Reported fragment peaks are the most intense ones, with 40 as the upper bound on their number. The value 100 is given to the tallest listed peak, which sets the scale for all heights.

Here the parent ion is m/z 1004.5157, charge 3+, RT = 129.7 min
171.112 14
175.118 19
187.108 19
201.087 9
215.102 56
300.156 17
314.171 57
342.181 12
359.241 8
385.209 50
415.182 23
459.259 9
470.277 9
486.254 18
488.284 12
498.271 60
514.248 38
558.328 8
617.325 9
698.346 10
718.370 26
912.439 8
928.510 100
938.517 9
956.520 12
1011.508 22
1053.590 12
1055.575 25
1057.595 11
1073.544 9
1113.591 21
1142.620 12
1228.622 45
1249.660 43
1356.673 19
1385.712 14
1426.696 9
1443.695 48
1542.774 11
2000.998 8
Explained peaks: 928.51 is y8+ | 498.27 is PPFGV internal | 314.17 is b3+ | 215.10 is b2+ | 385.21 is b4+ | 1443.70 is y13+ | 1228.62 is y11+ | 1249.66 is y23++ | 514.25 is b5+ | 718.37 is y6+ | 1011.51 is b10+ | 1113.59 is y10+ | 175.12 is y1+ | 1356.67 is b13+ | 187.11 is a2+ | 486.25 is a5+ | 300.16 is y5-H2O++ | 171.11 is VA internal | 488.28 is y4+ | 342.18 is PPF internal | 1542.77 is y14+ | 201.09 is AE internal | 459.26 is PFTL internal | 617.33 is y5+ | 1426.70 is y13-NH3+ | 470.28 is y4-H2O+ | 558.33 is PFTLV internal | 912.44 is b9+ | 2001.00 is y18+ | 359.24 is y3+
Candidate: DVVAEPPFGVPFTLVSQN(deam)GQPITEEALR, probability 0.99
Chemical formula: C136H211N33O44 | Explained intensity: 85% | Cleavages seen: 17 of 27 | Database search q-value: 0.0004 | Precursor neutral mass: 3010.525 Da

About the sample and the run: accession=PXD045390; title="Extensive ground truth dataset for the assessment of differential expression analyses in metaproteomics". Cleaved with trypsin. Fragmentation by HCD; spectra measured on Orbitrap Exploris 480.